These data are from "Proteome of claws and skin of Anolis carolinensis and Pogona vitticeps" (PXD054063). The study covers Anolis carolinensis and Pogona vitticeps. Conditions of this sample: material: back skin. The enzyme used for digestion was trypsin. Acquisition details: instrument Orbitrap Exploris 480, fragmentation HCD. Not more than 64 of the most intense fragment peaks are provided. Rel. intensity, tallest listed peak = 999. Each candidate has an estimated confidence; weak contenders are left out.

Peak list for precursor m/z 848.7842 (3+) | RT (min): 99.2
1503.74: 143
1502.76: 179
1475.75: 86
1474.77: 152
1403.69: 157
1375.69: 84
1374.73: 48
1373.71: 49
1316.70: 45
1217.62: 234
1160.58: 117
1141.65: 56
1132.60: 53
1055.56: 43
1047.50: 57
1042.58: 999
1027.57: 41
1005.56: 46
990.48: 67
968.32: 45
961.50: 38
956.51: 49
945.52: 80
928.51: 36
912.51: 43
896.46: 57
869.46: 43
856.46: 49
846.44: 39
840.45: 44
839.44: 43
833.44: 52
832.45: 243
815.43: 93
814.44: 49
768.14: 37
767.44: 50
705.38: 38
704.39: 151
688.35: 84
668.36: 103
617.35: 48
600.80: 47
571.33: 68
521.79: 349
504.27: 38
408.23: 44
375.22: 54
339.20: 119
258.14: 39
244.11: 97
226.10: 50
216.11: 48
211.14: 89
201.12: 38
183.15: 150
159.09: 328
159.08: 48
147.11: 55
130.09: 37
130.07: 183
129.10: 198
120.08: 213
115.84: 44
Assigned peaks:
147.11 → y1 +K
375.22 → y3 +VE
504.27 → y4 +E
617.35 → y5 +L
704.39 → y6 +S
832.45 → y7 +Q
945.52 → y8 +I
1042.58 → y9 +P
521.79 → y9 2+
1141.65 → y10 +V
571.33 → y10 2+
1005.56 → y17 2+
990.48 → b8
1047.50 → b9 +G
1160.58 → b10 +I
1217.62 → b11 +G
1403.69 → b12 +W
1502.76 → b13 +V
129.10 → y1-H2O
130.09 → y1-NH3
258.14 → y2-H2O
130.07 → y2-NH3 2+
814.44 → y7-H2O
928.51 → y8-NH3
600.80 → b11-NH3 2+
159.08 → a2
1375.69 → a12
1474.77 → a13
183.15 → int(PI-CO)
201.12 → int(SL)
211.14 → int(PI)
216.11 → int(GW-CO)
244.11 → int(GW)
339.20 → int(PIQ)
668.36 → int(PIQSLE)
120.08 → imm F
159.09 → imm W
Putative peptide: ADFNSWLRGIGWVPIQSLEVEK, probability 99%
PTMs: none; Calculated mass: 2543.3173 Da; Error: +5.3 ppm; Bonds covered: 14 of 21; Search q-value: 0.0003; Taxon: Pogona vitticeps